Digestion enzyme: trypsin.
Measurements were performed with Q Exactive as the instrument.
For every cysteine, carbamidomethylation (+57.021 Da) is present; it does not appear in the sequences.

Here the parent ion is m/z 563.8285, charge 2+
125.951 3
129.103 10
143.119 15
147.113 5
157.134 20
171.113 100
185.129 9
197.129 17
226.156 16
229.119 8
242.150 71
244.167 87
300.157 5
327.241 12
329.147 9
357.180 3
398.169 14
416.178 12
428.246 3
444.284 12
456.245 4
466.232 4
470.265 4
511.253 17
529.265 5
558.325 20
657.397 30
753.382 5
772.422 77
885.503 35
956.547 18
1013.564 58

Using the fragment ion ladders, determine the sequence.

The neutral mass of the precursor (m/z 563.8285, 2+) is 1125.642 Da.

y-ion series, C-terminus onward, starting at 19.018 (water plus a proton):
y1 147.113: +128.095 = K
y2 244.167: +97.054 = P
y4 444.284: +200.117 = possibly L/I + S, or T + V (order not shown)
y5 558.325: +114.041 = N
y6 657.397: +99.072 = V
y7 772.422: +115.025 = D
y8 885.503: +113.081 = L/I
y9 956.547: +71.044 = A
y10 1013.564: +57.017 = G
Mass difference, last y ion to MH+: 113.09 = L/I

Here is the b series, read from the N-terminus and starting from a proton (1.007):
b2 171.113: +170.106 = possibly A + V, or G + L/I (order not shown)
b3 242.150: +71.037 = A
b5 470.265: +228.115 = possibly D + L/I, or E + V (order not shown)

Putting the steps together: LGALDVN[200.117 Da]PK. This is not a full sequence. Leu and Ile weigh the same, so both are written L.

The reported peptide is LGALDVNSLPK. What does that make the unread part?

- SL: calculated 200.116, observed 200.117
Peptide mass: 1125.639 Da (calculated).

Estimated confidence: 0.99
Ions assigned:
147.113 y(1)
244.167 y(2)
444.284 y(4)
558.325 y(5)
657.397 y(6)
772.422 y(7)
885.503 y(8)
956.547 y(9)
1013.564 y(10)
171.113 b(2)
242.150 b(3)
470.265 b(5)
129.103 y(1)-H2O
226.156 y(2)-H2O
753.382 b(8)-NH3
143.119 a(2)
157.134 internal AL-CO
185.129 internal AL
229.119 internal LD
300.157 internal ALD
329.147 internal DVN
357.180 internal GALD
416.178 internal DVNS